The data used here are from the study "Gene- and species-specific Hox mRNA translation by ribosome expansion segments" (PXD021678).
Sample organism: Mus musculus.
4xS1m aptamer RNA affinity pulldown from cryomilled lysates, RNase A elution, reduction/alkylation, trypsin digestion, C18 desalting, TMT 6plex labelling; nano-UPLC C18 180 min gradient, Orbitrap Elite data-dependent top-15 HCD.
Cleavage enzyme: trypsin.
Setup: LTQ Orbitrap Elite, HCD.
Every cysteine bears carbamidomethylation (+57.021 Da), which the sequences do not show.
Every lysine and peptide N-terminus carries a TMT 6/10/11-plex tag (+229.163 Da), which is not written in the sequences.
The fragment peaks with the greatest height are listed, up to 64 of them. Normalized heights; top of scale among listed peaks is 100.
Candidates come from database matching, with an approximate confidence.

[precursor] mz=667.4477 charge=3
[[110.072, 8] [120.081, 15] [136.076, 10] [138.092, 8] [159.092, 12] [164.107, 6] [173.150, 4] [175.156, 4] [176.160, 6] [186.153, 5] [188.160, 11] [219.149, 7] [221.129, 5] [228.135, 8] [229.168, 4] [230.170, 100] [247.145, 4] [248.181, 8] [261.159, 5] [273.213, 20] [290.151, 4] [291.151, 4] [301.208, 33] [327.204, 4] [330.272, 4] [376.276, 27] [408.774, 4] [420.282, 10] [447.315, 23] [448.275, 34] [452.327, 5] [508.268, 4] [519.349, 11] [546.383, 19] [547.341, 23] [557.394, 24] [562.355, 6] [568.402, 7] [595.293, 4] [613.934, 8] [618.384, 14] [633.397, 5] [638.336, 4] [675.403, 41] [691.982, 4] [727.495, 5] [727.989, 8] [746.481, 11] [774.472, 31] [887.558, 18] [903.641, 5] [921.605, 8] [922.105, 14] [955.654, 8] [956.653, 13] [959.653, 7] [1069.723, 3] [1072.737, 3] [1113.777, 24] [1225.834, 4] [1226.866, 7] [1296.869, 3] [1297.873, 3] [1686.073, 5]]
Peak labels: y1 376.276, y2 447.315, y3 546.383, y4 903.641, y4++ 452.327, y6 1113.777, y6++ 557.394, y7 1226.866, y7++ 613.934, y9++ 691.982, y10++ 727.495, b1 301.208, b2 448.275, b3 547.341, b4 618.384, b5 675.403, b6 774.472, b7 887.558, b10++ 727.989, a1 273.213, a2 420.282, a3 519.349, a6 746.481, internal FV-CO 219.149, internal VAG 228.135, internal FV 247.145, internal VAGV 327.204, internal PLK 568.402, immonium F 120.081, cleaved tag 230.170
Peptide call: AFVAGVLPLKVAK
Assignment confidence: very high
Modified residues: only the fixed ones
Monoisotopic mass: 1999.3166 Da
Error: +2.3 ppm
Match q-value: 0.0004
From protein: RNA 3'-terminal phosphate cyclase (RtcA, Q9D7H3)
Residues: 196-208
Protein's organism: Mus musculus
Residues whose order the peaks leave open: P8-L9